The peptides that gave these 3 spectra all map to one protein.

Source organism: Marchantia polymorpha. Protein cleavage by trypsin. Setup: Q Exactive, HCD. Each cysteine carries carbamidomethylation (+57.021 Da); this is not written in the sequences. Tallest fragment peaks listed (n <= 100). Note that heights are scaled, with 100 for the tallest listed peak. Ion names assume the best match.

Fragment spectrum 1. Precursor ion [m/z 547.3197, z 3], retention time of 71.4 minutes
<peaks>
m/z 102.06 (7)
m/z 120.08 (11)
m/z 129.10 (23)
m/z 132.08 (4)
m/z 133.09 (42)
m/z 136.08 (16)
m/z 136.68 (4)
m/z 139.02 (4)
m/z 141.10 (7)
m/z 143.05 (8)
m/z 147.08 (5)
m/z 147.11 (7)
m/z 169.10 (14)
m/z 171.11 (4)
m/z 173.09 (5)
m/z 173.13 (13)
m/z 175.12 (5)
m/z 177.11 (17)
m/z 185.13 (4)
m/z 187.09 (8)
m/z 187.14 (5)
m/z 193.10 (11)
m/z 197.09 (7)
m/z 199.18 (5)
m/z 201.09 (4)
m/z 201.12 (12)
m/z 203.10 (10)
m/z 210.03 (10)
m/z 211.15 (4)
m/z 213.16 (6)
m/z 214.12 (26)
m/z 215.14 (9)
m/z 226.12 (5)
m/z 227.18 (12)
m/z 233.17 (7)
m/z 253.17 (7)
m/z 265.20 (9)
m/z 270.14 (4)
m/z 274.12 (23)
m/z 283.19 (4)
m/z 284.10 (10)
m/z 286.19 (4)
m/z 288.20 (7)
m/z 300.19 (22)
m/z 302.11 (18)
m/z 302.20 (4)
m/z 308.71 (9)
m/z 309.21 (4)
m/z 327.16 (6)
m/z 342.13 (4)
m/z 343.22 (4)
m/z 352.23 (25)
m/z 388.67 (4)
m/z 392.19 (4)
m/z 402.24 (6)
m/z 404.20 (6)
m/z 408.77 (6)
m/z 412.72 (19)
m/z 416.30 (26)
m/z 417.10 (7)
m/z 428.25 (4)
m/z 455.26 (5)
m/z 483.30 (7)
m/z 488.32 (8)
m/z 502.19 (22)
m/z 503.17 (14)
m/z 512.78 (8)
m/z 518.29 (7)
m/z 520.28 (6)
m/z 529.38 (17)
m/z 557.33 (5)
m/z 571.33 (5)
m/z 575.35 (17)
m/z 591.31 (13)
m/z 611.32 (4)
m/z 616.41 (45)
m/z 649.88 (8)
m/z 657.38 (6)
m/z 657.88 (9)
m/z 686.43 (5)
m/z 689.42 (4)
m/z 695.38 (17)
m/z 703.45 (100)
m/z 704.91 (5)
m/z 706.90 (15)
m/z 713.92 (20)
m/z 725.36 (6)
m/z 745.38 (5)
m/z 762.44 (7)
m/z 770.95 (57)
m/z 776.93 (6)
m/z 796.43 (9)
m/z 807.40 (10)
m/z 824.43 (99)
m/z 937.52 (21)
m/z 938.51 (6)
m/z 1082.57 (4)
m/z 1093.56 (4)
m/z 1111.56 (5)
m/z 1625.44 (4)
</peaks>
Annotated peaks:
y1+	147.11
y3+	416.30
y4+	529.38
y4++	265.20
y5+	616.41
y5++	308.71
y6+	703.45
y6++	352.23
y7++	408.77
y11++	657.38
y12++	713.92
y13++	770.95
b2+	214.12
b4+	483.30
b6+	695.38
b7+	824.43
b7++	412.72
b8+	937.52
b9++	512.78
y1-H2O+	129.10
y2-NH3+	286.19
y6-H2O++	343.22
y13-NH3++	762.44
b2-NH3+	197.09
b7-NH3+	807.40
b7-NH3++	404.20
b10-H2O+	1093.56
a7+	796.43
int(IS-CO)	173.13
int(II-CO)	199.18
int(IS)	201.12
int(II)	227.18
int(PDE)	342.13
imm E	102.06
y11++ isotope	657.88
Call: VNIRPDEISSIIRK
Match probability: 0.99

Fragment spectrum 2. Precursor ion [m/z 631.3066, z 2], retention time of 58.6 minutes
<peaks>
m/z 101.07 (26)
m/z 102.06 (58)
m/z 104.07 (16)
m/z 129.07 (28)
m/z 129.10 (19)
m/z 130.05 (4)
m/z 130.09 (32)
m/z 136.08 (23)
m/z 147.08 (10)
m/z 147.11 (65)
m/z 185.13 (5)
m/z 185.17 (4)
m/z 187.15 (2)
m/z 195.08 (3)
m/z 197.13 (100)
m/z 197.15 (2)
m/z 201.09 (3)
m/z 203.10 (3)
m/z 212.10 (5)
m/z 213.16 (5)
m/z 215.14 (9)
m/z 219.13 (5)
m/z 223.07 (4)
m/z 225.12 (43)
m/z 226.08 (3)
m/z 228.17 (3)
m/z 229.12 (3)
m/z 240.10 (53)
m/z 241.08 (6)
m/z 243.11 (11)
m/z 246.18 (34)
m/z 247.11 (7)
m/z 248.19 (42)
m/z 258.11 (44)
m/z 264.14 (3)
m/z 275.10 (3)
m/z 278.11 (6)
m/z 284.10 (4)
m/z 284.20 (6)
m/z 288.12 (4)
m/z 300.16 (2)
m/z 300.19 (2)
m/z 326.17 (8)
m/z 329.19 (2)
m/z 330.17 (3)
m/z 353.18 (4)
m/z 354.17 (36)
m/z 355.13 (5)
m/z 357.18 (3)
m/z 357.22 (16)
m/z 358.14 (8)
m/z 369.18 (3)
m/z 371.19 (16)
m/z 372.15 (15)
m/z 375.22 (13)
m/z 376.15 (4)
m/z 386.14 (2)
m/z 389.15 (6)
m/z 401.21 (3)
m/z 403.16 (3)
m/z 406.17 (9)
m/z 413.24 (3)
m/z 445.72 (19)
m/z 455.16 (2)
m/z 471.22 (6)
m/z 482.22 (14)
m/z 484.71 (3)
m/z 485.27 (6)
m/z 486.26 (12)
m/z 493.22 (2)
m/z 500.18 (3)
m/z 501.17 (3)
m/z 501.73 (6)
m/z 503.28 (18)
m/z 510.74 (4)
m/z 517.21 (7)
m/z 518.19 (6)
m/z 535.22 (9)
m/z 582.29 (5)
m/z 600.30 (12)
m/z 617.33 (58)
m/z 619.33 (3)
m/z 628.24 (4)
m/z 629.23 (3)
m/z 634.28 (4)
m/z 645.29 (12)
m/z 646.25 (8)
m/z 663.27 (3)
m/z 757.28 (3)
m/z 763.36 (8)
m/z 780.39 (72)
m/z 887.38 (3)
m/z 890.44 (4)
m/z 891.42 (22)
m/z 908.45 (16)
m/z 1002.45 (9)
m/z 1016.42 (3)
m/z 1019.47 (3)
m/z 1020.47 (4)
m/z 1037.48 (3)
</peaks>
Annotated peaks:
y1+	147.11
y2+	246.18
y3+	375.22
y4+	503.28
y5+	617.33
y6+	780.39
y7+	908.45
b2+	225.12
b3+	354.17
b4+	482.22
b5+	645.29
y1-H2O+	129.10
y1-NH3+	130.09
y2-H2O+	228.17
y3-H2O+	357.22
y4-H2O+	485.27
y4-NH3+	486.26
y5-NH3+	600.30
y5-H2O++	300.16
y6-NH3+	763.36
y7-H2O+	890.44
y7-NH3+	891.42
y7-H2O++	445.72
y8-NH3+	1020.47
y8-NH3++	510.74
a2+	197.13
a3+	326.17
int(EV)	229.12
int(EQ-H2O)	240.10
int(NQ)	243.11
int(EQ)	258.11
int(YN)	278.11
int(IEQ-H2O)	353.18
int(QEV)	357.18
int(IEQ)	371.19
int(NQE)	372.15
int(QYN)	406.17
int(NQEV)	471.22
int(EQYN)	535.22
imm Q	101.07
imm E	102.06
imm Y	136.08
Call: [Gln->pyro-Glu]-QIEQYNQEVK
Match probability: 0.99

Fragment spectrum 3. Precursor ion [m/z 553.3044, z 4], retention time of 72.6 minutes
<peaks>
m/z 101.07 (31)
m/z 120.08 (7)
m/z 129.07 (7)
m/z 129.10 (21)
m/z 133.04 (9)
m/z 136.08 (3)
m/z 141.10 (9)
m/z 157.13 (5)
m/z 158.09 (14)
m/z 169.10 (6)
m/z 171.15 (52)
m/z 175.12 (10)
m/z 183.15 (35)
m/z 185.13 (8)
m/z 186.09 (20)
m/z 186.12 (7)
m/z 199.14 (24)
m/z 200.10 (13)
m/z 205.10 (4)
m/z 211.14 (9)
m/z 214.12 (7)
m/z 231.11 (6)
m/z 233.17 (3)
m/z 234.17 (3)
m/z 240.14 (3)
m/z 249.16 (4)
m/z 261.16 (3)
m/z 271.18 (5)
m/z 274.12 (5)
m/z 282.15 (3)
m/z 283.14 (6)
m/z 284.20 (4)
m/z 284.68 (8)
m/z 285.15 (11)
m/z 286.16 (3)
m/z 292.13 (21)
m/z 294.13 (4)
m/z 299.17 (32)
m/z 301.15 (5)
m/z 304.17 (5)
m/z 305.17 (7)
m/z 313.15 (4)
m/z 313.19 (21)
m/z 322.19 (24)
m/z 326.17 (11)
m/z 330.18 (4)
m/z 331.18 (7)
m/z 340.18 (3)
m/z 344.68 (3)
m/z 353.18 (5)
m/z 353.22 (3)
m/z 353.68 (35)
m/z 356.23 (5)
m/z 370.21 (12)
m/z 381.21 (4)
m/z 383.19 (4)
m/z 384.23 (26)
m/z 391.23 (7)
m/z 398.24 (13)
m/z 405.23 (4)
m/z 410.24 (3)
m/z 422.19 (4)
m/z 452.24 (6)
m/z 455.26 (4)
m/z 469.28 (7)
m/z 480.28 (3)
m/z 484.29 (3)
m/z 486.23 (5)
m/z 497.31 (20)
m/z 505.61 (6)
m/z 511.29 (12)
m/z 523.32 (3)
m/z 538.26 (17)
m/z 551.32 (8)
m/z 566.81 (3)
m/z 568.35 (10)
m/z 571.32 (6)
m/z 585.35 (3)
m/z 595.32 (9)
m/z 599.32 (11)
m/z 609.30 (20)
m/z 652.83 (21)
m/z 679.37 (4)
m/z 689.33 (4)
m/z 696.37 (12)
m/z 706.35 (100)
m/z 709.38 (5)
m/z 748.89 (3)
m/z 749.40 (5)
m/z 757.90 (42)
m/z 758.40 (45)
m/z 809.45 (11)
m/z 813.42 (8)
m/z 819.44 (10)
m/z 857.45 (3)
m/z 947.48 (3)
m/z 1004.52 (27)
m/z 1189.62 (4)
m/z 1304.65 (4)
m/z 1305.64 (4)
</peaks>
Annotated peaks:
y1+	175.12
y2+	322.19
y4+	538.26
y5+	609.30
y6+	706.35
y6++	353.68
y7+	819.44
y9+	1004.52
y10++	566.81
y11++	595.32
y12++	652.83
y13++	709.38
y14++	757.90
y14+++	505.61
y16++	857.45
b2+	199.14
b3+	313.19
b4+	384.23
b5+	497.31
b6+	568.35
y1-NH3+	158.09
y6-NH3+	689.33
y6-H2O++	344.68
y14-H2O++	748.89
y15-NH3++	813.42
b5-NH3+	480.28
b6-NH3+	551.32
b7-NH3+	679.37
a2+	171.15
a4+	356.23
int(PA-CO)	141.10
int(AL-CO)	157.13
int(PA)	169.10
int(PI-CO)	183.15
int(AL)	185.13
int(NA)	186.09
int(GK)	186.12
int(AQ)	200.10
int(PI)	211.14
int(VN)	214.12
int(NAL)	299.17
int(DGK)	301.15
int(PID)	326.17
int(NALA)	370.21
int(PIDG)	383.19
int(VNAL)	398.24
int(LAQP)	410.24
int(PIDGK)	511.29
imm Q	101.07
imm F	120.08
y14-H2O++ isotope	749.40
y14++ isotope	758.40
Call: VVNALAQPIDGKGQIPASEFR
Match probability: 0.99

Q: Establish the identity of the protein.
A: ATP synthase subunit alpha, chloroplastic (atpA, P06283).

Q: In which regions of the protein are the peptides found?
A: VNIRPDEISSIIRK (2-15), QIEQYNQEVK (16-25), VVNALAQPIDGKGQIPASEFR (108-128).

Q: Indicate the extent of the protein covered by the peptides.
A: They cover 45 of 507 residues (9%).